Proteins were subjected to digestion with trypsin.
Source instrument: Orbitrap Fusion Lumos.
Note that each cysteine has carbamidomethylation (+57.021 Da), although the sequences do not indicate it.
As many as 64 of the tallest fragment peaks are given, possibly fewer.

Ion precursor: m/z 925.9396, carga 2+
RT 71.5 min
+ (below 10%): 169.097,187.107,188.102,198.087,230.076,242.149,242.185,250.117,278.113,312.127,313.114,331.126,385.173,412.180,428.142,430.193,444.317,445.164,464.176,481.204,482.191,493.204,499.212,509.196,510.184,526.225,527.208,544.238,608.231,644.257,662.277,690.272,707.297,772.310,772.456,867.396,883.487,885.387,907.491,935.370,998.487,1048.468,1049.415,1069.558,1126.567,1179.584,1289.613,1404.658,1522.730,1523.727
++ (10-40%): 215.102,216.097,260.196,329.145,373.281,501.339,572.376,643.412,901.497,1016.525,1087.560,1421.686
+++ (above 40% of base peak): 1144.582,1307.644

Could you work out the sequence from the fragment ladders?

The precursor appears at m/z 925.9396 with charge 2+; its neutral mass is 1849.865 Da.

y fragments, read from the C-terminus, starting with one water and one proton (19.018):
y2 260.196: +241.178 = tentatively K + L/I, order unknown
y3 373.281: +113.085 = L/I
y4 444.317: +71.036 = A
y5 501.339: +57.022 = G
y6 572.376: +71.037 = A
y7 643.412: +71.036 = A
y8 772.456: +129.044 = E
y9 901.497: +129.041 = E
y10 1016.525: +115.028 = D
y11 1087.560: +71.035 = A
y12 1144.582: +57.022 = G
y13 1307.644: +163.062 = Y
y14 1421.686: +114.042 = N
y15 1522.730: +101.044 = T
The gap from the last y ion to the whole peptide (MH+) is 328.14, which corresponds to unidentified residues

The b-ion series, read from the N-terminus, with a start of 1.007 (one proton):
b2 215.102: +214.095 = tentatively D + V, order unknown
b3 329.145: +114.043 = N
b4 430.193: +101.048 = T
b5 544.238: +114.045 = N
b6 707.297: +163.059 = Y

These singly charged ions give only part of the sequence: <gap 214.095>NTNYGADEEAAGAL<gap 241.178>. Any L could be I.

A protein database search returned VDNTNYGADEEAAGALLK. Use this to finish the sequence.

214.095 = VD (calculated 214.095)
241.178 = LK (calculated 241.179)
The whole peptide comes to 1849.869 Da, against 1849.865 measured.

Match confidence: very high, 99%
Fragment annotation: y12+ at 1144.582, y13+ at 1307.644, y10+ at 1016.525, y14+ at 1421.686, y6+ at 572.376, y11+ at 1087.560, y5+ at 501.339, y9+ at 901.497, internal-NT at 216.097, b2+ at 215.102, y7+ at 643.412, y2+ at 260.196, y3+ at 373.281, b3+ at 329.145, y8+ at 772.456, b6-NH3+ at 690.272, internal-DNT-H2O at 313.114, b4+ at 430.193, b6+ at 707.297, y4+ at 444.317, b4-H2O+ at 412.180, b5-NH3+ at 527.208, internal-DNTN at 445.164, internal-NT-CO at 188.102, internal-DNT at 331.126, y15+ isotope at 1523.727, y14-NH3+ at 1404.658, y15+ at 1522.730, b5+ at 544.238, internal-DN at 230.076, internal-NT-H2O at 198.087, y9-H2O+ at 883.487, a2+ at 187.107, y17-H2O++ at 867.396, internal-NY at 278.113, internal-NY-CO at 250.117, b5-H2O+ at 526.225, y11-H2O+ at 1069.558, y2-H2O+ at 242.185, internal-GAL at 242.149, internal-NTNY at 493.204, y12-H2O+ at 1126.567